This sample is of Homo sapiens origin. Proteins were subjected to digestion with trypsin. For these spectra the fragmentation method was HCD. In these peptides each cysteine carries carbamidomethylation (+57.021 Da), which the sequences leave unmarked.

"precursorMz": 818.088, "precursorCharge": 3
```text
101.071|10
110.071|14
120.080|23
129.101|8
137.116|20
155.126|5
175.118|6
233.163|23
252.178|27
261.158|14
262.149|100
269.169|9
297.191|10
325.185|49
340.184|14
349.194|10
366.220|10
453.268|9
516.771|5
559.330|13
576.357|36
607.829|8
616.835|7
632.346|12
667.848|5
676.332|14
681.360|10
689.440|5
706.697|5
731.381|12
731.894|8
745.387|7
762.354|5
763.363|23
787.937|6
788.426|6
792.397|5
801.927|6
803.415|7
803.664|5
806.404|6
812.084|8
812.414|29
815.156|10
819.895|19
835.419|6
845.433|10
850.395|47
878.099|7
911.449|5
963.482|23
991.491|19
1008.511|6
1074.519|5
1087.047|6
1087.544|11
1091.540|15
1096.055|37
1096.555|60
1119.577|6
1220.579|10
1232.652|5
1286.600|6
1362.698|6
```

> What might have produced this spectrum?
IFSQRPFDKLEQLSSGNKDSR, 99%

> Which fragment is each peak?
101.071,Imm-Q
120.080,Imm-F
175.118,y1
233.163,a2
261.158,b2
262.149,y2
607.829,b10-H2O²⁺
616.835,b10²⁺
632.346,b5
676.332,y6
681.360,b11²⁺
731.381,y13²⁺
745.387,b12²⁺
763.363,y7
801.927,b13²⁺
812.084,precursor-H2O³⁺
812.414,precursor-NH3³⁺
850.395,y8
963.482,y9
991.491,b8
1074.519,y10-NH3
1087.047,b19-H2O²⁺
1087.544,b19-NH3²⁺
1091.540,y10
1096.055,b19²⁺
1096.555,y19²⁺
1119.577,b9
1220.579,y11

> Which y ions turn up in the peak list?
y1, y2, y6, y7, y8, y9, y10, y11, y13 and y19.

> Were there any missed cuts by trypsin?
2, after K9 and K18.

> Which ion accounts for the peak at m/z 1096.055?
The m/z 1096.055 peak is b19²⁺, meaning the first 19 residues (IFSQRPFDKLEQLSSGNKD), charge 2+.